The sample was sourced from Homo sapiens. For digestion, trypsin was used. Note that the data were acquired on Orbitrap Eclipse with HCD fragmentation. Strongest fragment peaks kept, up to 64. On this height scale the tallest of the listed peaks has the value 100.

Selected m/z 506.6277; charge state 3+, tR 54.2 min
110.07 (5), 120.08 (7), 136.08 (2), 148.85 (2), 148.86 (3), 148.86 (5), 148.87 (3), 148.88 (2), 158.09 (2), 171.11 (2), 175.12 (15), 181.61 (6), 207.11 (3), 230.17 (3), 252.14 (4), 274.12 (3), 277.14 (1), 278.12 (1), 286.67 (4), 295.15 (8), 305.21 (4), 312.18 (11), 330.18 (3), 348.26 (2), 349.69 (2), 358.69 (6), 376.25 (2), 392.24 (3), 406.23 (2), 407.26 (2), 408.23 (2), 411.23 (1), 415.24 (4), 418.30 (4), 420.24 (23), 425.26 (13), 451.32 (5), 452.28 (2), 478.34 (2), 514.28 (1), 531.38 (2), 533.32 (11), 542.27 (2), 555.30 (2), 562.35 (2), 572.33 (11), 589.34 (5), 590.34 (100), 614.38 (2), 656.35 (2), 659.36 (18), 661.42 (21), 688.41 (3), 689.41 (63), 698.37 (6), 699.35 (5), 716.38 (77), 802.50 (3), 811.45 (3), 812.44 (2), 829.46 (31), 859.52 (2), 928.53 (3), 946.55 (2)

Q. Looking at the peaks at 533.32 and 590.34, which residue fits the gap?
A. Here the gap is 57.02, a match for glycine (G) with its residue mass of 57.02.

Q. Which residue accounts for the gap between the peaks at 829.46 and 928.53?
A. The gap comes to 99.07. The residue that fits is valine (V), residue mass 99.07.

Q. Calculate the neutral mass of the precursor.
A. Neutral mass = 3 × (m/z − 1.00728) = 1516.861 Da.

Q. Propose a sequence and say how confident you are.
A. (+304.21)-DLGVLGSFIHR
Reliability: 99%

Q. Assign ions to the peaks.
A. y_1 (175.12); y_2 (312.18); y_3 (425.26); y_4 (572.33); y_4++ (286.67); y_5 (659.36); y_5++ (330.18); y_6 (716.38); y_6++ (358.69); y_7 (829.46); y_7++ (415.24); y_8 (928.53); b_1 (420.24); b_2 (533.32); b_3 (590.34); b_4 (689.41); b_5 (802.50); b_6 (859.52); b_7 (946.55); y_1-NH3 (158.09); y_2-NH3 (295.15); y_3-NH3 (408.23); y_4-NH3 (555.30); y_6-H2O (698.37); y_6-NH3 (699.35); y_6-H2O++ (349.69); y_7-H2O (811.45); y_7-NH3 (812.44); y_7-H2O++ (406.23); a_1 (392.24); a_3 (562.35); a_4 (661.42); int. LG (171.11); H immonium (110.07); F immonium (120.08); intact tag (305.21)

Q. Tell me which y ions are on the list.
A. y1, y2, y3, y4, y5, y6, y7 and y8.

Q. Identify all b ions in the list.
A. b1, b2, b3, b4, b5, b6 and b7.

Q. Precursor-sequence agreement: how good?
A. By calculation the m/z is 506.6302, which means an error of -4.9 ppm.